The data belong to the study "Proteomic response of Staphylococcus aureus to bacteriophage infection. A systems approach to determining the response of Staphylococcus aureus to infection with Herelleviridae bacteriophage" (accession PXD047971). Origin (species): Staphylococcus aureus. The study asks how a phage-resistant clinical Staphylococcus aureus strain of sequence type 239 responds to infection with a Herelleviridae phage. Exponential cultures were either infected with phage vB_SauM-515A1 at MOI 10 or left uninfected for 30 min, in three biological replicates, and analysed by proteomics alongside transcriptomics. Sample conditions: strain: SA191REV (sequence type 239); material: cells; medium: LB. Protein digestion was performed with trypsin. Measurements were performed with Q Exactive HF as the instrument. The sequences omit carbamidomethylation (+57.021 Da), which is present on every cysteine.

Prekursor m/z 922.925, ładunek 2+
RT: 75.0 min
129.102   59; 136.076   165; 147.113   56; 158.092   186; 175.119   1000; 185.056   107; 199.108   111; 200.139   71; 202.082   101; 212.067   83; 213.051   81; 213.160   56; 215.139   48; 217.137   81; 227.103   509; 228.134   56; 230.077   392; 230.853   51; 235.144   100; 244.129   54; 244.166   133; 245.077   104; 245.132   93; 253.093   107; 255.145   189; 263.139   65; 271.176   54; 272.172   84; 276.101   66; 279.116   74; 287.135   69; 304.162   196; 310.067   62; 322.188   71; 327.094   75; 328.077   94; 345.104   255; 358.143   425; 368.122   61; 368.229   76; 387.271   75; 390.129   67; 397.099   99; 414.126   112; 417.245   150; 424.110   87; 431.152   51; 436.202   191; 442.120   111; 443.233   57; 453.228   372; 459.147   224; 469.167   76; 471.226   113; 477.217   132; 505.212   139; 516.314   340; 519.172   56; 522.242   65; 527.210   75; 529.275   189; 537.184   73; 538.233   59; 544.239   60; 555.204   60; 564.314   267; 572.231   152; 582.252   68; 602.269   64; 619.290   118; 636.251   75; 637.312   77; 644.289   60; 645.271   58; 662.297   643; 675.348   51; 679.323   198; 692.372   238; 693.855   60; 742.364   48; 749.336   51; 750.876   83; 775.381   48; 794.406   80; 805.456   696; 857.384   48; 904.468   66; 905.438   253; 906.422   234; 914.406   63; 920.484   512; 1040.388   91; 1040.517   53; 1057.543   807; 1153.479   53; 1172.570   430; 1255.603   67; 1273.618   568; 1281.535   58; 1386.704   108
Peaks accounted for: {"175.119": "y1", "304.162": "y2", "417.245": "y3", "564.314": "y4", "692.372": "y5", "805.456": "y6", "920.484": "y7", "1057.543": "y8", "529.275": "y8 2+", "1172.570": "y9", "1273.618": "y10", "637.312": "y10 2+", "1386.704": "y11", "693.855": "y11 2+", "750.876": "y12 2+", "230.077": "b2", "345.104": "b3", "459.147": "b4", "572.231": "b5", "1040.388": "b9", "1153.479": "b10", "1281.535": "b11", "158.092": "y1-NH3", "287.135": "y2-NH3", "675.348": "y5-NH3", "1040.517": "y8-NH3", "1255.603": "y10-H2O", "742.364": "y12-NH3 2+", "212.067": "b2-H2O", "213.051": "b2-NH3", "327.094": "b3-H2O", "328.077": "b3-NH3", "442.120": "b4-NH3", "555.204": "b5-NH3", "202.082": "a2", "431.152": "a4", "544.239": "a5", "914.406": "precursor-NH3 2+", "200.139": "NL-CO internal", "215.139": "LT internal", "228.134": "NL internal", "253.093": "DH internal", "368.122": "DHD internal", "469.167": "TDHD internal"}
Likeliest peptide: DNDNLTDHDLQFIER
Probability correct: 99%
Alternative assignments: -
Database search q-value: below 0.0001; Precursor neutral mass: 1843.835 Da; Order not shown by the fragments: D1-N2